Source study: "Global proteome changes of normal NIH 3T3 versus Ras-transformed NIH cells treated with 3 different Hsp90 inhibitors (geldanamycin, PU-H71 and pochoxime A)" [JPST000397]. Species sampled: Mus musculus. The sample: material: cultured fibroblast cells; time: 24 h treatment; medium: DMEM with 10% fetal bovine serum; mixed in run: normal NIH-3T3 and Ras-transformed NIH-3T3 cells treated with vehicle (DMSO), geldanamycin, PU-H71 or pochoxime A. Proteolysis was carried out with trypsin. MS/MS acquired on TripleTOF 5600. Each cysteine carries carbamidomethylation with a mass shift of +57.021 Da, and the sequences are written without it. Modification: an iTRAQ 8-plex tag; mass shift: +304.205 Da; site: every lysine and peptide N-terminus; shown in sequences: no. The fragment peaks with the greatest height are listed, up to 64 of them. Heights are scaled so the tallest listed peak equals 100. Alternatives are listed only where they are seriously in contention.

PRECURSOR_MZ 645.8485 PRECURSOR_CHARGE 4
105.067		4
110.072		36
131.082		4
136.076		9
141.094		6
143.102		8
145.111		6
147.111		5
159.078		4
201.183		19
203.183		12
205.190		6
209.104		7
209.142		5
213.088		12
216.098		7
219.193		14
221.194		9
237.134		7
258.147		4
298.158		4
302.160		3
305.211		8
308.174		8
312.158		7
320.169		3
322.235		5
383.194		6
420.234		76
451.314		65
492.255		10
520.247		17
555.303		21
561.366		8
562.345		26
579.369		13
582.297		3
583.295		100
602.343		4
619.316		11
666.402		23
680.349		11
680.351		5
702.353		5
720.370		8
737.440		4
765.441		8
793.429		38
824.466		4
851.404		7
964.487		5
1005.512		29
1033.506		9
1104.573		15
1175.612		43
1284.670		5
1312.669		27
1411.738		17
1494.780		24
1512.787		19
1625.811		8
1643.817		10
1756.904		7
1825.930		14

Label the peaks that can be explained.
451.314 (y1) | 579.369 (y2) | 666.402 (y3) | 737.440 (y4) | 824.466 (y5) | 420.234 (b1) | 583.295 (b2) | 680.351 (b3) | 793.429 (b4) | 1005.512 (b6) | 1104.573 (b7) | 1175.612 (b8) | 1312.669 (b9) | 1411.738 (b10) | 1512.787 (b11) | 1643.817 (b12) | 1756.904 (b13) | 562.345 (y2-NH3) | 1494.780 (b11-H2O) | 1625.811 (b12-H2O) | 1825.930 (b14-H2O) | 555.303 (a2) | 765.441 (a4) | 1284.670 (a9) | 520.247 (internal-PDVAH) | 619.316 (internal-PDVAHV) | 110.072 (imm. H) | 136.076 (imm. Y) | 305.211 (intact tag)

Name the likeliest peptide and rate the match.
DYPLPDVAHVTMLSASQK
Estimated probability: 99%
Close rivals: n/a